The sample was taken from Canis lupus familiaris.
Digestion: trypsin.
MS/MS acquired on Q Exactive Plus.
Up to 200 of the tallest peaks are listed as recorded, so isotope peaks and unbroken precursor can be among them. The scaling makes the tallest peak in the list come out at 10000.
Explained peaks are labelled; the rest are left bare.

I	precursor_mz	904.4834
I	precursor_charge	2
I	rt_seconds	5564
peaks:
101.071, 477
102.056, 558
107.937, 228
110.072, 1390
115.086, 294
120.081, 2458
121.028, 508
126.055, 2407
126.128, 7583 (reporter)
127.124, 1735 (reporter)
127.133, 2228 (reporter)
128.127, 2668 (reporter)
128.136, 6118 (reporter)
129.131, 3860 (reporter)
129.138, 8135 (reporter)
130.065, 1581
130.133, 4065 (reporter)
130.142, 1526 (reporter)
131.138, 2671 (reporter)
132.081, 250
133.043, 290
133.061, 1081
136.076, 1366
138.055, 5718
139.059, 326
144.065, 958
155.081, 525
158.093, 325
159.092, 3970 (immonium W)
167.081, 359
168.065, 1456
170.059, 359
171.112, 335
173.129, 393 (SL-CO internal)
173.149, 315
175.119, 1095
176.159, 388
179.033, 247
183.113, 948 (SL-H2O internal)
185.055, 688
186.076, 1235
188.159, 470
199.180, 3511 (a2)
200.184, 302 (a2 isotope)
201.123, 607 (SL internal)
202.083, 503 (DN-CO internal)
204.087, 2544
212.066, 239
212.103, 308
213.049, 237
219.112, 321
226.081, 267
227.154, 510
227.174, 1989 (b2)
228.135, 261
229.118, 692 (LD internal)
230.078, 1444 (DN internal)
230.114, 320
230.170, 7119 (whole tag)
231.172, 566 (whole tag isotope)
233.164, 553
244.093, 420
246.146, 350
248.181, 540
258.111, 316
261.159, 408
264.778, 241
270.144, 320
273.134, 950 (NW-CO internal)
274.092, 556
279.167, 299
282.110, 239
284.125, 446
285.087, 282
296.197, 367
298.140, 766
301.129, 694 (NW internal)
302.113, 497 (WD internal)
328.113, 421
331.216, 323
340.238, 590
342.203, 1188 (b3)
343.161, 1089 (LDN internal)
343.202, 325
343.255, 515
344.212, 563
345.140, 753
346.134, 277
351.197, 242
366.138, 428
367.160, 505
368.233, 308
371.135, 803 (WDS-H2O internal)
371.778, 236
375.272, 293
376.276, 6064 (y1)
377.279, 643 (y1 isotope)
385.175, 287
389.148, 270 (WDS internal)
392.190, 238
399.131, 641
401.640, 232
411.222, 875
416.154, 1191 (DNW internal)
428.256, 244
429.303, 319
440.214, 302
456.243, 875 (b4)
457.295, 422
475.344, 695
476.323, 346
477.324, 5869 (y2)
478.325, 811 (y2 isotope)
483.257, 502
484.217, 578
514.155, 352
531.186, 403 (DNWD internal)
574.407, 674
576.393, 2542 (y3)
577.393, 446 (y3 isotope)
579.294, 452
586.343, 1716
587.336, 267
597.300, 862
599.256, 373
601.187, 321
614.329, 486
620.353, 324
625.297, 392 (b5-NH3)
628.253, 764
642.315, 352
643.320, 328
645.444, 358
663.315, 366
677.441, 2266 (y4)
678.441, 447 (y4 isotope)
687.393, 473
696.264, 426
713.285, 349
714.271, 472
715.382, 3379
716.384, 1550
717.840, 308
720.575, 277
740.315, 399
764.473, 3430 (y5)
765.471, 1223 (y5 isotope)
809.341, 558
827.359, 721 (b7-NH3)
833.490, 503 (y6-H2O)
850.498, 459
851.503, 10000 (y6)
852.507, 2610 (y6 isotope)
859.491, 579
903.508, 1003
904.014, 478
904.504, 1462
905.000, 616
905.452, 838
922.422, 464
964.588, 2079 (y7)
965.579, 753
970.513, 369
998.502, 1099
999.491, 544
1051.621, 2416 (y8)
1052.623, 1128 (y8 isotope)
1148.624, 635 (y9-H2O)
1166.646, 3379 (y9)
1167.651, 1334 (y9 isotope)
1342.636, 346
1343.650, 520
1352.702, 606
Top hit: LLDNWDSLSSTVTK[+229.1629]
How sure: 0.99
Formula: C77[13C]4H131N18[15N]O27
Precursor mass error: -2.4 ppm
Bonds covered: 12 of 13
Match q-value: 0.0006
Species: Canis lupus
Precursor neutral mass: 1806.952 Da
Order not shown by the fragments: none